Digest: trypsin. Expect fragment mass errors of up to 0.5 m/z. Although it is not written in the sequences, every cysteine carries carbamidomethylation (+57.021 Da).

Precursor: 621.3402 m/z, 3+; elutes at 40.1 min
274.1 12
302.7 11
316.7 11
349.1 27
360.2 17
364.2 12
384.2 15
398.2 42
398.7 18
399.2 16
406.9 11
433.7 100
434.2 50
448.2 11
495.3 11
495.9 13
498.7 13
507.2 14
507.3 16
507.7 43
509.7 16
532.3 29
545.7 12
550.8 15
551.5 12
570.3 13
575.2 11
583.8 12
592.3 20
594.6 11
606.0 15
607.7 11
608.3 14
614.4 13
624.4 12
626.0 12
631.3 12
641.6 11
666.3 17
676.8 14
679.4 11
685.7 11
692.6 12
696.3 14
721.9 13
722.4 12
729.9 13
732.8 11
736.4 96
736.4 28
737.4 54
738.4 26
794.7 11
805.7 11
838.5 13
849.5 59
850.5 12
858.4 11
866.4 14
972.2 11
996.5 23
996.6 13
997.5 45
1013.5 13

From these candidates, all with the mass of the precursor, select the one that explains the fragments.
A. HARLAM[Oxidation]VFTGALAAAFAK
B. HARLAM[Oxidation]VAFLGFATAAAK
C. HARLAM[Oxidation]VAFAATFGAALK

B.

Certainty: very high
Marked peaks:
y4	360.2
y6	532.3
y7	679.4
y8	736.4
y9	849.5
y10	996.5
b6	696.3
b7 2+	398.2
b8	866.4
b8 2+	433.7
b9	1013.5
b9 2+	507.7
b11 2+	592.3
b12 2+	666.3
b17 2+	858.4
a8	838.5
y9 isotope	850.5